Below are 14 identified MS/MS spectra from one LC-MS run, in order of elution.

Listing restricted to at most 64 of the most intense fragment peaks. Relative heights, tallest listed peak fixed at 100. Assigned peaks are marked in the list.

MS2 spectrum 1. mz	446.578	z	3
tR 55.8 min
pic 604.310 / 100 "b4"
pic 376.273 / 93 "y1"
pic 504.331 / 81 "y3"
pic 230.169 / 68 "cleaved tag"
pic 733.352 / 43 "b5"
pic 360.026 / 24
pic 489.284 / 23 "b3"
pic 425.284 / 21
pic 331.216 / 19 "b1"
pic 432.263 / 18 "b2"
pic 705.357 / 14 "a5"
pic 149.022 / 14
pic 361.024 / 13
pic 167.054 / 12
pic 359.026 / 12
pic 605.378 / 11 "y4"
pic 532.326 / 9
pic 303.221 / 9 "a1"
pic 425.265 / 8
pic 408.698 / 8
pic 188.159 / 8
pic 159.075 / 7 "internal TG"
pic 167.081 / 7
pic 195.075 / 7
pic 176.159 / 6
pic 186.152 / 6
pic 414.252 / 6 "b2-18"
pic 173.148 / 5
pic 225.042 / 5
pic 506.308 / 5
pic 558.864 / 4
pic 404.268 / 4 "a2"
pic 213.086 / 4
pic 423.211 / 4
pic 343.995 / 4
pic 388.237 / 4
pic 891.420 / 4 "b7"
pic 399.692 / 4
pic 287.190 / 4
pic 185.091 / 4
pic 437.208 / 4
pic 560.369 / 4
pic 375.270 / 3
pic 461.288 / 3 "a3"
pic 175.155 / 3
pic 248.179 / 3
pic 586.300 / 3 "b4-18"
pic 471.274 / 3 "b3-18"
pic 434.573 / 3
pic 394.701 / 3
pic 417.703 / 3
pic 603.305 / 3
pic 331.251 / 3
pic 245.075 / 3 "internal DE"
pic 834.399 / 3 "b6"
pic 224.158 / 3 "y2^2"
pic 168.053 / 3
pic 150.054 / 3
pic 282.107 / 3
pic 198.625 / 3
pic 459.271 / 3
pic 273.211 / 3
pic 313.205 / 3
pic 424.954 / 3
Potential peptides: {"(+229.16)-TTGDETGAK(+229.16)": "secure"}

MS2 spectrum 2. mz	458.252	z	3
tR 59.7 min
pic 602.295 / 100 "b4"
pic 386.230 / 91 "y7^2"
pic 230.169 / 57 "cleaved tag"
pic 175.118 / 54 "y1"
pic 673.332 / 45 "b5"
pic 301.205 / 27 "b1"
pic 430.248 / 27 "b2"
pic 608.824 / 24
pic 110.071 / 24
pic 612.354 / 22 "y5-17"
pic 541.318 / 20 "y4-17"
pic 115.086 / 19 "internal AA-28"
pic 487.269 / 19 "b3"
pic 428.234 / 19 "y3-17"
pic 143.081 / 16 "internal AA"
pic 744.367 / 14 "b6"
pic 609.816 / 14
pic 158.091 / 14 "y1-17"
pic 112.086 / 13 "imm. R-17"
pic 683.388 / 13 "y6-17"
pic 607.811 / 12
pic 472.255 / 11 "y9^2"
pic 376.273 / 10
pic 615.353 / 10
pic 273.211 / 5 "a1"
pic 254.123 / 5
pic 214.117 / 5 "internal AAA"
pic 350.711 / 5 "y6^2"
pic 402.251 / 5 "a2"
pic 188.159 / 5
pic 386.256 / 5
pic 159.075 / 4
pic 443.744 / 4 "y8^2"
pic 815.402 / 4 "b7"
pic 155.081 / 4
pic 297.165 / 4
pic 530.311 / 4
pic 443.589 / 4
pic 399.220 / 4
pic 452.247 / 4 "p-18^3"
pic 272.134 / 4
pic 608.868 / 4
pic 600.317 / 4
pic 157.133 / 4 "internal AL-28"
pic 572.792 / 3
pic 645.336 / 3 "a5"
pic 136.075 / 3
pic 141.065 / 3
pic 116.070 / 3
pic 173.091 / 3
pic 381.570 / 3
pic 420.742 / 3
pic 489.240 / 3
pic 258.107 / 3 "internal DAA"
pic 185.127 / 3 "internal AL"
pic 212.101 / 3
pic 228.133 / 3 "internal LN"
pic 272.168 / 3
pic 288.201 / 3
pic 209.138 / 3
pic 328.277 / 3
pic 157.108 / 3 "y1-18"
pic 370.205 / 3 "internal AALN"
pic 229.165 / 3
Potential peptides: {"(+229.16)-AEGDAAALNRR": "secure"}

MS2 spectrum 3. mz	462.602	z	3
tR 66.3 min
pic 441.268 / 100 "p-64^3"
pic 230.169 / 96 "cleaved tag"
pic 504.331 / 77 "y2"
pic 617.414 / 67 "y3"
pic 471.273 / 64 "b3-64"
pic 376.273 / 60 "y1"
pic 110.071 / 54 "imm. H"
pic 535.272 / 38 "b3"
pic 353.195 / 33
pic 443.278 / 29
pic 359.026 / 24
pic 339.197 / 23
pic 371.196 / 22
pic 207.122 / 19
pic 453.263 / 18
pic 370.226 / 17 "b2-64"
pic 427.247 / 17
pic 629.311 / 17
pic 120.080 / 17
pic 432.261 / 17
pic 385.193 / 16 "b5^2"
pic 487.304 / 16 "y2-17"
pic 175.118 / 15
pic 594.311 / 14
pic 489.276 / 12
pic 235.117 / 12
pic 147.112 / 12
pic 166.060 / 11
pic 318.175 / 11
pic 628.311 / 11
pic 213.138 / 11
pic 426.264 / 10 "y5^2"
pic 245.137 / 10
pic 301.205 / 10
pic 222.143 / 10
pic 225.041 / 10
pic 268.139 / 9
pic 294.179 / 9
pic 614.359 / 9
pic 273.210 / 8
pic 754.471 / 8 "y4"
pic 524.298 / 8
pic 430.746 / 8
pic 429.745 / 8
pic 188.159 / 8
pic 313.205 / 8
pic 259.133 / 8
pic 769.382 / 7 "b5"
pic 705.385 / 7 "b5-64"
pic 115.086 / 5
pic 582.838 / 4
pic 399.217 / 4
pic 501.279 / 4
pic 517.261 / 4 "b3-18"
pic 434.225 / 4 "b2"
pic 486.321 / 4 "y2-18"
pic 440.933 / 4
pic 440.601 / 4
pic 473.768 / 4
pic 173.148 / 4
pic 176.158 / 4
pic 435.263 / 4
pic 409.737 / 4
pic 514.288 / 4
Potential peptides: {"(+229.16)-M(+15.99)GTPHLQK(+229.16)": "secure"}

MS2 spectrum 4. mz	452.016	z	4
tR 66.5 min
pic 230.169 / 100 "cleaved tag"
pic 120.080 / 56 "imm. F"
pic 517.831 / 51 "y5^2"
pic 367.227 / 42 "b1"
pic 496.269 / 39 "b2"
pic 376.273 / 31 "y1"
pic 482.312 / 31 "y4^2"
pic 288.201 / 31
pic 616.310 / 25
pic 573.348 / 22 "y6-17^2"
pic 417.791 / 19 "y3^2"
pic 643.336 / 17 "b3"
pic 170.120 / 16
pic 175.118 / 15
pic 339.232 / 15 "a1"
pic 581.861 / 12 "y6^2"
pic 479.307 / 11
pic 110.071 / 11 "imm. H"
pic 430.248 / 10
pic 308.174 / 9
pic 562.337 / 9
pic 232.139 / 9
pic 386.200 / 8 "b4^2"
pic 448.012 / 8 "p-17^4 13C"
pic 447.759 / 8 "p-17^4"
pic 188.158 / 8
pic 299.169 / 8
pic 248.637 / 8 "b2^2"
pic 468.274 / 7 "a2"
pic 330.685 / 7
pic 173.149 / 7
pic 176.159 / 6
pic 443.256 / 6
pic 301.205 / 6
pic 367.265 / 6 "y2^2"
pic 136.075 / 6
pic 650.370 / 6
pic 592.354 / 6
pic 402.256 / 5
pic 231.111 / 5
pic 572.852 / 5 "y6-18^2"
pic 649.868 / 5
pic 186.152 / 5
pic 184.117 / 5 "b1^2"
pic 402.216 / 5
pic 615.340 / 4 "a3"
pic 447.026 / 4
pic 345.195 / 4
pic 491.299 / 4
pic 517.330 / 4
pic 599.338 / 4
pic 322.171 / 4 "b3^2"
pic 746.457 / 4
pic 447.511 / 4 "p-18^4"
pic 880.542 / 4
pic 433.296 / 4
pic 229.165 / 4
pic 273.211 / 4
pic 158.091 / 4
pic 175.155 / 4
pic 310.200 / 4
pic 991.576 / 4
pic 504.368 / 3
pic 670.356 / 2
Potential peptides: {"(+229.16)-HEFQAETK(+229.16)K(+229.16)": "secure"}

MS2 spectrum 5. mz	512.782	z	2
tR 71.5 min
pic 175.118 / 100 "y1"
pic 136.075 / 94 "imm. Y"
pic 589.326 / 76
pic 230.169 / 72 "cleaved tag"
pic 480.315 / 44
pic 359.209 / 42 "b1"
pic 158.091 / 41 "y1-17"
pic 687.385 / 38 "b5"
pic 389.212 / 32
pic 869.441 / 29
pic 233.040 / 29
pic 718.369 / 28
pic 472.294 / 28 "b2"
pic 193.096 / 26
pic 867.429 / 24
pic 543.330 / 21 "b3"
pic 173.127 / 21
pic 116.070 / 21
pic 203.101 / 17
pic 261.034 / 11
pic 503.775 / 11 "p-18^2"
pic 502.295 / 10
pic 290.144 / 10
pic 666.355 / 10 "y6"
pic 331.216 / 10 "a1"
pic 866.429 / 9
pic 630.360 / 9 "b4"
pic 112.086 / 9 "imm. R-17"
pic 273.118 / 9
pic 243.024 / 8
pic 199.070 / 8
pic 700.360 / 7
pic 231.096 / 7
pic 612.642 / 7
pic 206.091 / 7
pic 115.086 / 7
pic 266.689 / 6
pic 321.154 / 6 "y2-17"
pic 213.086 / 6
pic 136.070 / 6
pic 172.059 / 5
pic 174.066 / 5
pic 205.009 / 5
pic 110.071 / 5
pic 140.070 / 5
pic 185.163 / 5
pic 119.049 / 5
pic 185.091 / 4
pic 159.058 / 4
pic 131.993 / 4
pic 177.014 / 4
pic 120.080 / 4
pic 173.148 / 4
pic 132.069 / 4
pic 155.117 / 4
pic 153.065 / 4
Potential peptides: {"(+229.16)-ELASGYR": "secure"}

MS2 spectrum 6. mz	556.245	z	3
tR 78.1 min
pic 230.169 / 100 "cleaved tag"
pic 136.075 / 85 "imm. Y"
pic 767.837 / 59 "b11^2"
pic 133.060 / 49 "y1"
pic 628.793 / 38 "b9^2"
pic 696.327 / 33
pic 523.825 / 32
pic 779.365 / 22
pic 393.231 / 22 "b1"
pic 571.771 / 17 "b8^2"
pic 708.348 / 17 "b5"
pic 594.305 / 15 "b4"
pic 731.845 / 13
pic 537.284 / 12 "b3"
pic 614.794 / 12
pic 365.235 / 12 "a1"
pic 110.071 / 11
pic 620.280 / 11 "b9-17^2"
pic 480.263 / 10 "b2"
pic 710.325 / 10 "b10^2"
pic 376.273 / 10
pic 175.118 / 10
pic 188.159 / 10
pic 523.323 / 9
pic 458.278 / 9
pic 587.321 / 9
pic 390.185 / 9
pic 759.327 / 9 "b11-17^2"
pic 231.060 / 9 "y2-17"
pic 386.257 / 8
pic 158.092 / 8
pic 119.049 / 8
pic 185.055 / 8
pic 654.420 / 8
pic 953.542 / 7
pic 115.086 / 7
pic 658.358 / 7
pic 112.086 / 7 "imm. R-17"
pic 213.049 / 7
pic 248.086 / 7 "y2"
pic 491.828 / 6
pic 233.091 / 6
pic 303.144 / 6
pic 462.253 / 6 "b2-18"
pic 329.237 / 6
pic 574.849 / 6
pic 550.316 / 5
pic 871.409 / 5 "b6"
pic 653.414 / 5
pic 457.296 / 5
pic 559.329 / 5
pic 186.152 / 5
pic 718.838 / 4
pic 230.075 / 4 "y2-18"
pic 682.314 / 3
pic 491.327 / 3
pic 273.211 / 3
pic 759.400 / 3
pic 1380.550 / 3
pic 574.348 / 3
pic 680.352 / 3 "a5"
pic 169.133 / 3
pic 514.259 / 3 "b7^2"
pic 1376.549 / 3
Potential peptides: {"(+229.16)-YSGGNYRDNYDN": "secure"}

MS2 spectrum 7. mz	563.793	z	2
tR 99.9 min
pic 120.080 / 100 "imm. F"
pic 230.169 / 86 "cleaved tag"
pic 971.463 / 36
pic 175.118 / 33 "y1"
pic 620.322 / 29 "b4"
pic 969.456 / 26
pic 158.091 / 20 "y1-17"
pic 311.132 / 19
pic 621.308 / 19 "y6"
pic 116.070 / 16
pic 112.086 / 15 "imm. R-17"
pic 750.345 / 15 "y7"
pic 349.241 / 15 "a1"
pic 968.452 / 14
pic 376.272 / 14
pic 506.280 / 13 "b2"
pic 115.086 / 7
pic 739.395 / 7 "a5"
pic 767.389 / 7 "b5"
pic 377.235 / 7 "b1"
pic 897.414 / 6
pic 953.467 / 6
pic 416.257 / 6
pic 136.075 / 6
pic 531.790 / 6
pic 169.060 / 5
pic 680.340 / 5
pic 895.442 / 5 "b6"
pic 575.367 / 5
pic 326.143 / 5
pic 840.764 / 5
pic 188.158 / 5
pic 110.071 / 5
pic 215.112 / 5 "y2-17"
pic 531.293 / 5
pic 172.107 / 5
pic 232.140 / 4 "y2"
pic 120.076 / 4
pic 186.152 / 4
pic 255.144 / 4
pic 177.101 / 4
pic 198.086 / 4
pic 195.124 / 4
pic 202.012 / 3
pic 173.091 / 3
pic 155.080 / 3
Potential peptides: {"(+229.16)-FEGGFQGR": "secure"}

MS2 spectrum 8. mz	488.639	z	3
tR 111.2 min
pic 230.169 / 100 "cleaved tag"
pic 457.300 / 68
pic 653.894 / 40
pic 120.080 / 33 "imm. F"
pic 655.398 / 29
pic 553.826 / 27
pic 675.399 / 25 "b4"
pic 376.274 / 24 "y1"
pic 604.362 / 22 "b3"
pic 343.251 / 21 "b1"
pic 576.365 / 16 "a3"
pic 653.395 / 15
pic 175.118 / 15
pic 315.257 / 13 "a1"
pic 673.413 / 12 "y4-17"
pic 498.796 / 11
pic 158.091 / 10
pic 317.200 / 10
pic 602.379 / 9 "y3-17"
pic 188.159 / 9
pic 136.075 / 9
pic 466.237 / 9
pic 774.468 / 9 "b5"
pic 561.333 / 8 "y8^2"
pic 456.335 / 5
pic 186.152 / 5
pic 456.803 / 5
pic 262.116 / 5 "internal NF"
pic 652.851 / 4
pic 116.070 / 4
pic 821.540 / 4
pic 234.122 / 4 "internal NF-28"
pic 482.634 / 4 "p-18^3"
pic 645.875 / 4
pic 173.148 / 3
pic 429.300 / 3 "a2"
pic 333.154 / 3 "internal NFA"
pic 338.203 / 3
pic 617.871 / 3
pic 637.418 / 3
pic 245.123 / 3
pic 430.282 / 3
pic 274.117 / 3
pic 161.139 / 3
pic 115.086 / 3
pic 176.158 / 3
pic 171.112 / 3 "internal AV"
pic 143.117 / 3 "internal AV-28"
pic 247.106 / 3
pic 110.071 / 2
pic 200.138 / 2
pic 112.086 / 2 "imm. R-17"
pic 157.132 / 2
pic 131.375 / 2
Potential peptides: {"(+229.16)-LNFAVASRK(+229.16)": "secure"}

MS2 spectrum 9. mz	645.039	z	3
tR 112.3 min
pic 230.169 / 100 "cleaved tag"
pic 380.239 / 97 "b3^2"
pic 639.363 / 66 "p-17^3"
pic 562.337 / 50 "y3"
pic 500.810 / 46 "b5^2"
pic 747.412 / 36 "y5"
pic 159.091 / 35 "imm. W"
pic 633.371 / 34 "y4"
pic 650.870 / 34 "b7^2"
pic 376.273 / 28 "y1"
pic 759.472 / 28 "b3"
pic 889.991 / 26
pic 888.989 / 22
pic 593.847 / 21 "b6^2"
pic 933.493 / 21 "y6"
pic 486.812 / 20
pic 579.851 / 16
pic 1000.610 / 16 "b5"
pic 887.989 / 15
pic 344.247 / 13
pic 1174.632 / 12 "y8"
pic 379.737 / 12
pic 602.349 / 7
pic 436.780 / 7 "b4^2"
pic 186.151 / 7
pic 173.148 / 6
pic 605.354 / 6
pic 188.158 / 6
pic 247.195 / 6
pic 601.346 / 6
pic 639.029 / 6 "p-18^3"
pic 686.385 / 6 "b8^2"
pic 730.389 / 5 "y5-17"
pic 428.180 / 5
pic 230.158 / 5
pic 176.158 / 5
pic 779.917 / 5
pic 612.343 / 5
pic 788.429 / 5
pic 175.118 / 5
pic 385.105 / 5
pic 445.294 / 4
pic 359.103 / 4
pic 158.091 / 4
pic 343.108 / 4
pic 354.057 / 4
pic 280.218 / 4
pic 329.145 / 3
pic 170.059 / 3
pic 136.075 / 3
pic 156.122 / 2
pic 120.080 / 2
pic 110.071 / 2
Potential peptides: {"(+229.16)-K(+229.16)GDLQWNAGEK(+229.16)": "secure"}

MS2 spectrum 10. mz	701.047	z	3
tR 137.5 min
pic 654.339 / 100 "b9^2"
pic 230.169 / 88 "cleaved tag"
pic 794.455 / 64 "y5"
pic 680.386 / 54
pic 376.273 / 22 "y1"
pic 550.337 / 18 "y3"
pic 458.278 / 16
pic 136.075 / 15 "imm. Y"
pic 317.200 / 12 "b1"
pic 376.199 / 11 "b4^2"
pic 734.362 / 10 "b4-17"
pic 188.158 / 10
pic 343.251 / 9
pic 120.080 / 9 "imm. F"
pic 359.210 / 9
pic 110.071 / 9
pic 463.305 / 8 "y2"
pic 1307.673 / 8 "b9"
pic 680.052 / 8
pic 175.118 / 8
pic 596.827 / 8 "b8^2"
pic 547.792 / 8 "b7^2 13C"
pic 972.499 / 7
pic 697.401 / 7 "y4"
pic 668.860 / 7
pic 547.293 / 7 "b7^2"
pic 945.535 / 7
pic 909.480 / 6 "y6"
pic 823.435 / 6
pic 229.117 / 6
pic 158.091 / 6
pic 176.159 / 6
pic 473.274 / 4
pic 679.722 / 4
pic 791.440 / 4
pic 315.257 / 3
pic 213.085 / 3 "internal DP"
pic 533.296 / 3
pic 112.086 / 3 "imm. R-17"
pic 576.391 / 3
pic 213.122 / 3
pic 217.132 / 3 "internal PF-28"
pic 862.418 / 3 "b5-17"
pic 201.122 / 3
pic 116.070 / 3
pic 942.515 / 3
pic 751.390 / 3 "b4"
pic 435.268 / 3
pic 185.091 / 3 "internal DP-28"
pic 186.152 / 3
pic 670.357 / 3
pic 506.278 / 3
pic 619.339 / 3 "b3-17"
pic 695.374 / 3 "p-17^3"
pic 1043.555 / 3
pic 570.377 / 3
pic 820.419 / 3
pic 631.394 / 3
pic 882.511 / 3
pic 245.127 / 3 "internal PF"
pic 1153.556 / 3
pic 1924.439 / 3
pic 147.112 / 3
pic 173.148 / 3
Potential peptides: {"(+229.16)-SYRDQTIVDPFSSK(+229.16)": "secure"}

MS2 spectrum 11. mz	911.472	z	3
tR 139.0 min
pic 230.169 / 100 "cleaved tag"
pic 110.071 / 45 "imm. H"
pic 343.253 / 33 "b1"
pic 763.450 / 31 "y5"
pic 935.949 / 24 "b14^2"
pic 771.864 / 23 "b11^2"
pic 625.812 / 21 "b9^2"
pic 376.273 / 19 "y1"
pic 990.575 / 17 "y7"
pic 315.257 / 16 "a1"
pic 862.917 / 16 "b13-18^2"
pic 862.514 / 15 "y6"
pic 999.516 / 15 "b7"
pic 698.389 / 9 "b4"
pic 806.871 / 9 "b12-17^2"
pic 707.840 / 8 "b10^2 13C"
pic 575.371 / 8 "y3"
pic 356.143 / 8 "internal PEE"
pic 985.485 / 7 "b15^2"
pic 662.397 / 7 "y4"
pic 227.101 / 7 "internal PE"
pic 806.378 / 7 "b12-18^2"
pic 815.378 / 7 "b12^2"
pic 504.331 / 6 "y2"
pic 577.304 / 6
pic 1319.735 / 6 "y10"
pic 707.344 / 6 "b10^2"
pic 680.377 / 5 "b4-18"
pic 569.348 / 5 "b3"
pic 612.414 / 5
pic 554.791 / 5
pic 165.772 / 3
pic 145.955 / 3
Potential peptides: {"(+229.16)-IPEEVSDHNYESIQVTSAQK(+229.16)": "secure"}

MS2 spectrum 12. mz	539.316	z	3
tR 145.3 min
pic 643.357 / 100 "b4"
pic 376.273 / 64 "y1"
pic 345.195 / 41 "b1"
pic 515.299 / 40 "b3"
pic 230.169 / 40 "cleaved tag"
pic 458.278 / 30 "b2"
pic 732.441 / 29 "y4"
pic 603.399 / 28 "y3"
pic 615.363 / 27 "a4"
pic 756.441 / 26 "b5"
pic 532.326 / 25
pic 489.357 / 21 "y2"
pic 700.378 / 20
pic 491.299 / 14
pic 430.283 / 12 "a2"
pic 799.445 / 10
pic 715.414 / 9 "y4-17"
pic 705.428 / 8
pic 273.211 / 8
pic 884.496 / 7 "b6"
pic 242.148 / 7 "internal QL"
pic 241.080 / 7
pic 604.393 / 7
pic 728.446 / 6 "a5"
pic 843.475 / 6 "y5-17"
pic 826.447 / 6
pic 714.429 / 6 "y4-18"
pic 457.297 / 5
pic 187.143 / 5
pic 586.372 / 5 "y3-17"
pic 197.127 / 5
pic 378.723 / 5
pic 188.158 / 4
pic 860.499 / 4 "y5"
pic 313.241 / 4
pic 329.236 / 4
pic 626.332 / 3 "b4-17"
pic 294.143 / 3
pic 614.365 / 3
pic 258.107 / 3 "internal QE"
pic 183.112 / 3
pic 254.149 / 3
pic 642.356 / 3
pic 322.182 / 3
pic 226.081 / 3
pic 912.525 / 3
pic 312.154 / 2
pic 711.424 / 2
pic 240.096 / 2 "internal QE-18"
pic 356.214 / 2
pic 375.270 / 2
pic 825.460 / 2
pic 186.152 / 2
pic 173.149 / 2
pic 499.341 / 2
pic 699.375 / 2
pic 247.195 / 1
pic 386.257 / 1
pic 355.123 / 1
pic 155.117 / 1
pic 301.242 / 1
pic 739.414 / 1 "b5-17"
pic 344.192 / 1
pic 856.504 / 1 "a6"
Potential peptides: {"(+229.16)-DLGQLQENLK(+229.16)": "secure"}

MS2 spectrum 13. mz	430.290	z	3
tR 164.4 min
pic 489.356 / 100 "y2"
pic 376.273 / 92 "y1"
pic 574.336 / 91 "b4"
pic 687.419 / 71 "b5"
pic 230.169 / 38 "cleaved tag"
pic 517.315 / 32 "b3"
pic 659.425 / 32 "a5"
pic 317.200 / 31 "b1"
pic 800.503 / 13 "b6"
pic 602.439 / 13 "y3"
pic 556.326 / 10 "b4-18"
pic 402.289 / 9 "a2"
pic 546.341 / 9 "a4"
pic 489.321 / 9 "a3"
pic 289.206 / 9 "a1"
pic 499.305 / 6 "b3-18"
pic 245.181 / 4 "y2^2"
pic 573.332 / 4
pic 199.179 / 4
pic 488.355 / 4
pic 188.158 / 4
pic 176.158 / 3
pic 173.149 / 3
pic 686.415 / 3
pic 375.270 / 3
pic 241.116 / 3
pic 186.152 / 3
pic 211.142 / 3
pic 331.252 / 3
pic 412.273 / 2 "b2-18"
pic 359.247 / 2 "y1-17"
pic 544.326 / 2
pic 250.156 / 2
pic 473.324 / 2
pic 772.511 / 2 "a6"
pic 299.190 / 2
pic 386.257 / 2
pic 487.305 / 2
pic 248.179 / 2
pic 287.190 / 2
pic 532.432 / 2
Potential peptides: {"(+229.16)-SLSGLILK(+229.16)": "secure"}

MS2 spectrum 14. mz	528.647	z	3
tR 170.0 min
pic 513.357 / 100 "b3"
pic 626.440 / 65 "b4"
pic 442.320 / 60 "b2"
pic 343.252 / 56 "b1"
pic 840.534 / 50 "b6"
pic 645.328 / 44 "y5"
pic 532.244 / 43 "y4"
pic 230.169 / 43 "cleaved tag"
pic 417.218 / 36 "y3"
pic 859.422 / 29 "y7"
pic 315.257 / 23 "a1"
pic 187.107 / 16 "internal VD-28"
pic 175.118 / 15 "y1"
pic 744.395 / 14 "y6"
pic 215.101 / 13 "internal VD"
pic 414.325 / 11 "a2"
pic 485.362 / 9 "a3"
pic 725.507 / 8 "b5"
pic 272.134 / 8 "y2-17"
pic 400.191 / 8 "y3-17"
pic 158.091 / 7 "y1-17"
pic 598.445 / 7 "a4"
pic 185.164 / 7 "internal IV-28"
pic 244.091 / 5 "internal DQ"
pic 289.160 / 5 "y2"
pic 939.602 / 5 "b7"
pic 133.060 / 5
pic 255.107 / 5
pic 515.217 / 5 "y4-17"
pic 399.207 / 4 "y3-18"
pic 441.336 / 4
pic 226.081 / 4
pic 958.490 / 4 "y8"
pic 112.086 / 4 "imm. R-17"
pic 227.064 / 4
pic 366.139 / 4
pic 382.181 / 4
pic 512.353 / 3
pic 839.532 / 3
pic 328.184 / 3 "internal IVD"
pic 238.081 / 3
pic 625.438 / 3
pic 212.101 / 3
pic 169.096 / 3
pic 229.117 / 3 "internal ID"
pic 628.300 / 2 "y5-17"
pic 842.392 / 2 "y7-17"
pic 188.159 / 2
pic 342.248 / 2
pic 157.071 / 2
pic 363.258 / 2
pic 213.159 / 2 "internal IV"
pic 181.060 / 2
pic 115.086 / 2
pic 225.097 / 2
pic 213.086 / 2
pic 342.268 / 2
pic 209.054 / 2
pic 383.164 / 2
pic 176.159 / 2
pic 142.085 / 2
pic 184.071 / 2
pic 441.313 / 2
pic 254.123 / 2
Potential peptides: {"(+229.16)-LVAIVDVIDQNR": "secure"}

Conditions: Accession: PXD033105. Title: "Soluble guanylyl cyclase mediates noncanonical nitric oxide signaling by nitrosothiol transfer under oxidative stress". Species in the dataset: Mus musculus and Rattus norvegicus. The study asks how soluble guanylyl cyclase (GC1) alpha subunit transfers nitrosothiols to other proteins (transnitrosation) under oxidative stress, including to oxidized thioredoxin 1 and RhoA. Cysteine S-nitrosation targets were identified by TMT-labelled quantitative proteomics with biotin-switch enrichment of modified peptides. Cleavage enzyme: trypsin. Instrument: Q Exactive HF.